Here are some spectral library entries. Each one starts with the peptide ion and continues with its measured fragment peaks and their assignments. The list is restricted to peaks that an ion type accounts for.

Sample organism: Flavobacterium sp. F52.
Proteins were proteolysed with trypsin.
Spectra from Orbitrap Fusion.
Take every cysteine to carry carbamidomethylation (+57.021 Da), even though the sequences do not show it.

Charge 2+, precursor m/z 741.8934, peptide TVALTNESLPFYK
> 554.30 1000 y4
> 1098.54 492 y9
> 499.25 445 y8²⁺
> 997.49 380 y8
> 272.16 353 b3
> 754.41 262 y6
> 667.38 195 y5
> 883.45 186 y7
> 633.33 179 y11-NH3²⁺
> 733.39 169 prec-NH3²⁺
> 632.83 159 y11-H2O²⁺
> 486.29 153 b5
> 798.41 139 b8-H2O
> 732.89 105 prec-H2O²⁺
> 641.83 96 y11²⁺
> 468.28 90 b5-H2O
> 457.25 89 y3
> 1282.68 77 y11
> 929.48 71 b9
> 385.25 59 b4
> 286.18 57 int. ALT
> 1211.64 53 y10
Posterior probability: 0.99